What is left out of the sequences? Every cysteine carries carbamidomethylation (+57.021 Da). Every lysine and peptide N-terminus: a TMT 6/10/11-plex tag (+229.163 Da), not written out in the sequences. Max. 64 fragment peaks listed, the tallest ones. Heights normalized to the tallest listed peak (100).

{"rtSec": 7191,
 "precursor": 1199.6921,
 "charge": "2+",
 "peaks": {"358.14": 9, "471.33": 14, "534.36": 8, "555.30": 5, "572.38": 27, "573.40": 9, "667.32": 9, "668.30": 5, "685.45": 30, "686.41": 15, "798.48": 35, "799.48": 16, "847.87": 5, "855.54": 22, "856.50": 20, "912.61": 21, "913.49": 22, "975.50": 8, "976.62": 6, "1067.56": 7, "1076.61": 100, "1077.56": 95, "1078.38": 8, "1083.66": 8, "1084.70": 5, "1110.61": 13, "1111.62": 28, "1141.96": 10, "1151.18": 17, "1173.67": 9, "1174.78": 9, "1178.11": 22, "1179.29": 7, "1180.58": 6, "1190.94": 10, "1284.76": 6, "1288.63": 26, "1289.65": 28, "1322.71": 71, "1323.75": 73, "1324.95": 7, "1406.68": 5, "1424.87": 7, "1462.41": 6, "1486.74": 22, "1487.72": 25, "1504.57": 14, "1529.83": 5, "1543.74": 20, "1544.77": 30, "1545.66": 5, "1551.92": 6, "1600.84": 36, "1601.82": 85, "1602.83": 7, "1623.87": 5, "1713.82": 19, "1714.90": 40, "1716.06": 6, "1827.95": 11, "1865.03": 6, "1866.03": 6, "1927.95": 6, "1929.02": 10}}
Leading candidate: QLTLLGGPTPN[+0.9840]TGAALEFVLR
Match confidence: confident
Modified residues: deamidation on N11
Mass error: +9.4 ppm
Matched intensity: 55%
Bond coverage: 12 of 20
From protein: Collagen alpha-3(VI) chain (COL6A3, P12111)
Residues: 1097-1117
Protein's organism: Homo sapiens
Order taken from the database: P8-T9, P10-N11, G13-A14, A15-E17, F18-R21
Peak labels: 534.36 y4 | 975.50 y9 | 1076.61 y10 +T | 1288.63 y12 +PN[+0.9840] | 1486.74 y14 +PT | 1543.74 y15 +G | 1600.84 y16 +G | 1713.82 y17 +L | 1927.95 y19 +TL | 358.14 b1 +Q | 471.33 b2 +L | 572.38 b3 +T | 685.45 b4 +L | 798.48 b5 +L | 855.54 b6 +G | 912.61 b7 +G | 1110.61 b9 +PT | 1322.71 b11 +PN[+0.9840] | 1551.92 b14 +TGA | 1865.03 b17 +ALE | 1173.67 y11-H2O | 555.30 b3-NH3 | 667.32 b4-H2O | 1406.68 b12-NH3 | 1190.94 precursor-H2O++ | 573.40 b3 isotope | 686.41 b4 isotope | 799.48 b5 isotope | 1323.75 b11 isotope | 1487.72 y14 isotope | 1866.03 b17 isotope

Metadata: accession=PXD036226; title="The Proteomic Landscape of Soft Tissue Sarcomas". This sample is of Homo sapiens origin. The peptides come from proteins digested with trypsin. The mass spectrometer used was Orbitrap Fusion Lumos, with CID as the fragmentation method. Fragment masses are of low resolution, good to about 0.5 m/z.